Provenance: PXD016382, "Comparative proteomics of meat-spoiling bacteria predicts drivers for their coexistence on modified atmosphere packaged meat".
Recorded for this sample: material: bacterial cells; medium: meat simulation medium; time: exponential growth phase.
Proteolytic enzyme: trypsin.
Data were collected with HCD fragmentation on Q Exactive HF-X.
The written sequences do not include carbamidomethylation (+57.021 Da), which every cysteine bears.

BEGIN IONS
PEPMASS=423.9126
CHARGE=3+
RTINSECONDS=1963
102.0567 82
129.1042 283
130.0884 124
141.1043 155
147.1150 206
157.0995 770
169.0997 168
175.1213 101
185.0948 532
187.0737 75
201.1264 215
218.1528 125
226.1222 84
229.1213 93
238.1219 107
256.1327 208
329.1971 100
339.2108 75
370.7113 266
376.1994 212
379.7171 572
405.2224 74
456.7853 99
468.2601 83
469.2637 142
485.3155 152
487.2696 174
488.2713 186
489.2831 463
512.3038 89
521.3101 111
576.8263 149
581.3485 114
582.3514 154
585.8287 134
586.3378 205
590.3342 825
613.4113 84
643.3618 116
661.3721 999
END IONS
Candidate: VEEGELKGPIAK
Reliability: near certain
Modifications: none
Chemical formula: C56H96N14O19
Monoisotopic mass: 1268.6976 Da
Precursor mass error: +14.4 ppm
Explained intensity: 22%
Bond coverage: 7 of 11
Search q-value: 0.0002
Source protein: Aspartate--tRNA ligase (aspS, A0A1D2K775)
Taxon: Brochothrix thermosphacta
Precursor neutral mass: 1268.716 Da
Order taken from the database: G4-L6, G8-I10
Peak assignments: immonium E at 102.0567 | y1-H2O at 129.1042 | y1-NH3 at 130.0884 | y1 at 147.1150 | a2 at 201.1264 | y2 at 218.1528 | b2 at 229.1213 | y9^2+ at 456.7853 | y5 at 485.3155 | y10-H2O^2+ at 512.3038 | y10^2+ at 521.3101 | y11-H2O^2+ at 576.8263 | y11^2+ at 585.8287 | y6 at 613.4113
Probably co-isolated: KNPQIVVGTPGR (3+), giving y1 at 175.1213 | y3 at 329.1971 | b4 at 468.2601 | y5 at 487.2696 | b5 at 581.3485 | y6 at 586.3378